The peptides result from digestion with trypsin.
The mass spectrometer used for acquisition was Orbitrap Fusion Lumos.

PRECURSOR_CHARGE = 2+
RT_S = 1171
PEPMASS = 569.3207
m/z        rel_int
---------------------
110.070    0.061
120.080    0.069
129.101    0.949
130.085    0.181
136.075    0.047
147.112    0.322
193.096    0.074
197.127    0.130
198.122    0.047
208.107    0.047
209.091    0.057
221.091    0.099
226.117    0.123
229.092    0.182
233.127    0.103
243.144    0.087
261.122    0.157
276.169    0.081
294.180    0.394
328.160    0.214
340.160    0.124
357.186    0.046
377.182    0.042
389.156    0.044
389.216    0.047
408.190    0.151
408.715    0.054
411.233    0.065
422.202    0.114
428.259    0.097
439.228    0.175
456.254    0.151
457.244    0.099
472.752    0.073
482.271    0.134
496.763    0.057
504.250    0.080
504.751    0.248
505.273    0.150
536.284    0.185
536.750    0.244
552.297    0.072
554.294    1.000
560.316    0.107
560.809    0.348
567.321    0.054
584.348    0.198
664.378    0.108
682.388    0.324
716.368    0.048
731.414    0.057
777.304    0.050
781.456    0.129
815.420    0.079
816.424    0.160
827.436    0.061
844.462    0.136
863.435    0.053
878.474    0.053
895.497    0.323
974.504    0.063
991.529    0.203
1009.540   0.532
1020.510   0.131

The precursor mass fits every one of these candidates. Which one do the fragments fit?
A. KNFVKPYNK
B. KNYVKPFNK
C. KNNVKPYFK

Answer: C, KNNVKPYFK. Tally of matched b and y ions: 6 for A, 6 for B and 15 for C.

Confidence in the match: secure, 99%
Assignments:
- 120.080: Imm-F
- 129.101: y1-H2O
- 130.085: y1-NH3
- 136.075: Imm-Y
- 147.112: y1
- 226.117: b2-NH3
- 229.092: int. NN
- 233.127: int. PY-CO
- 243.144: b2
- 261.122: int. PY
- 276.169: y2-H2O
- 294.180: y2
- 328.160: int. NNV
- 340.160: b3-NH3
- 357.186: b3
- 389.216: int. KPY
- 408.190: int. PYF
- 428.259: a4
- 439.228: b4-NH3
- 456.254: b4
- 457.244: y3
- 496.763: y8-NH3^2
- 505.273: y8^2
- 536.284: y4-H2O
- 554.294: y4
- 560.316: precursor-H2O^2
- 560.809: precursor-NH3^2
- 567.321: b5-NH3
- 584.348: b5
- 664.378: b6-NH3
- 682.388: y5
- 781.456: y6
- 827.436: b7-NH3
- 844.462: b7
- 878.474: y7-NH3
- 895.497: y7
- 974.504: b8-NH3
- 991.529: b8
- 1009.540: y8